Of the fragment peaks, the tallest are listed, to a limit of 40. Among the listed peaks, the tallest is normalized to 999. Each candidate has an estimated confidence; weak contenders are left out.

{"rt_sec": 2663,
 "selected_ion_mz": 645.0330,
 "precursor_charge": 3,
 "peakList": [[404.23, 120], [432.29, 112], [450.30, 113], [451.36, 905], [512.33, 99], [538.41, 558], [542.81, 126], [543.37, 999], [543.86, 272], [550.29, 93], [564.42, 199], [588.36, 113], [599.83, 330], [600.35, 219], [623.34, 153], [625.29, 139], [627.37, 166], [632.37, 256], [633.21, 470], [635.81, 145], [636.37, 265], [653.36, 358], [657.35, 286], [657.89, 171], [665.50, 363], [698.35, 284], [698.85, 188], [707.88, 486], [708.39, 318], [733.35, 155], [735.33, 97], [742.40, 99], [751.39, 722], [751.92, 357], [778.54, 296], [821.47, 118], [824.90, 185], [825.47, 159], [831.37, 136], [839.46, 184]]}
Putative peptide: IGNFSTDIK[TMTpro]DSK[TMTpro] (confidence 99%)
PTMs: a TMTpro tag on K9 and a TMTpro tag on K12
Error: -2.2 ppm
Matched intensity: 47%
Bonds covered: 8 of 11
Protein match: Plastin-2 (LCP1, P13796)
Explained peaks: 432.29: b_4, 451.36: y_1, 538.41: y_2, 543.37: y_4^2, 636.37: y_3-17, 653.36: y_3, 657.35: y_6^2, 698.35: b_10^2, 707.88: y_7^2, 735.33: b_7, 751.39: y_8^2

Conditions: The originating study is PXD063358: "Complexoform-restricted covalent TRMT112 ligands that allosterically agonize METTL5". This one is from Homo sapiens. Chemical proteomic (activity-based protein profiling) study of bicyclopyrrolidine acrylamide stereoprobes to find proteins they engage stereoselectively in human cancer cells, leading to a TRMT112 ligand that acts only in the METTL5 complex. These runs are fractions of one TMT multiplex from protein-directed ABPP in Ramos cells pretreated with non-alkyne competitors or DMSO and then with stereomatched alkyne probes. Enzyme used for proteolysis: trypsin. Fragmentation was carried out by CID. Fragments were measured at unit resolution, so match them within 0.5 m/z.